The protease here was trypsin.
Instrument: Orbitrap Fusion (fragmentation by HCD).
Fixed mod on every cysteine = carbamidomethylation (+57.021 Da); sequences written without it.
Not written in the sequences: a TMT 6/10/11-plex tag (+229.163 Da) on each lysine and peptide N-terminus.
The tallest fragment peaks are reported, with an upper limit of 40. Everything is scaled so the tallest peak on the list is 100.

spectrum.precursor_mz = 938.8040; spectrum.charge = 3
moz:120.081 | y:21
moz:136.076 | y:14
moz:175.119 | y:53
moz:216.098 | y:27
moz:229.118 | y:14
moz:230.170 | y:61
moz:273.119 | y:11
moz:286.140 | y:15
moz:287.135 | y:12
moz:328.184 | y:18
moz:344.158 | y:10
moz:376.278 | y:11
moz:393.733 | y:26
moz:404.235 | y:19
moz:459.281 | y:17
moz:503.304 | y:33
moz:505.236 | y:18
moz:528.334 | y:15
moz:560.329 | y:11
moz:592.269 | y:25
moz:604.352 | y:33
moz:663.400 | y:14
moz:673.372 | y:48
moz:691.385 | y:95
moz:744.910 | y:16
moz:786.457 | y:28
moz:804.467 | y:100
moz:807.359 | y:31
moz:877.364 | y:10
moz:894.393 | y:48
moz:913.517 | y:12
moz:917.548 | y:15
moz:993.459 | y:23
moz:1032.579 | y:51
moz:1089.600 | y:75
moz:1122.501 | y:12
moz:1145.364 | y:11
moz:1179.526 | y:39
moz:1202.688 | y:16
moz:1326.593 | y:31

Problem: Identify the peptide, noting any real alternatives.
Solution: SSVTSLLDGLSQAFGEVSSQSGGTDR
Assignment confidence: confident, 99%

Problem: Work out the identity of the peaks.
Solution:
y1+ 175.119
y5+ 505.236
y6+ 592.269
y8+ 807.359
y9+ 894.393
y10+ 993.459
y11+ 1122.501
y12+ 1179.526
y13+ 1326.593
b2+ 404.235
b3+ 503.304
b4+ 604.352
b5+ 691.385
b6+ 804.467
b7+ 917.548
b8+ 1032.579
b9+ 1089.600
b10+ 1202.688
y2-NH3+ 273.119
y4-NH3++ 216.098
y9-NH3+ 877.364
b5-H2O+ 673.372
b6-H2O+ 786.457
internal-LD 229.118
internal-LDG 286.140
internal-SQA 287.135
imm F 120.081
whole tag 230.170